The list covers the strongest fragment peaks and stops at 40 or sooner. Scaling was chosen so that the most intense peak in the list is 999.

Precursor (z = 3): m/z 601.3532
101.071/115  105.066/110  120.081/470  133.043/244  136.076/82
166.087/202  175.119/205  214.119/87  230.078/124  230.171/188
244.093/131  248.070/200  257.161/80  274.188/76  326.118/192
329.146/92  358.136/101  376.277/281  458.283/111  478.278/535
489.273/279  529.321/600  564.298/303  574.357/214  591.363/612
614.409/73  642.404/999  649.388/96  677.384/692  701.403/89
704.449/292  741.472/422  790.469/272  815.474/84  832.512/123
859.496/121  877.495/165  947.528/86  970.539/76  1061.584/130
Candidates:
#1 [TMT6plex]-DLALVNDQLLGFVR [99%]
PTMs: a TMT 6/10/11-plex tag on the N-terminus; Calculated monoisotopic mass: 1801.0301 Da; Cleavages seen: 11 of 13; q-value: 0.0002; Precursor neutral mass: 1801.038 Da
Peak annotations:
175.119: y1
274.188: y2
478.278: y4
591.363: y5
704.449: y6
832.512: y7
947.528: y8
1061.584: y9
458.283: b2
529.321: b3
642.404: b4
741.472: b5
970.539: b7
257.161: y2-NH3
815.474: y7-NH3
614.409: a4
214.119: internal VN
230.078: internal ND
244.093: internal DQ
329.146: internal VND
358.136: internal NDQ
101.071: immonium Q
120.081: immonium F
230.171: whole tag

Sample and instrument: The biological material was derived from Rattus norvegicus. Sample details: material: adenohypophysis; multiplexed conditions: negative control and GnRH (gonadorelin) treated. Cleavage enzyme: trypsin. Mass spectrometer: Q Exactive HF. Fragmentation method: HCD.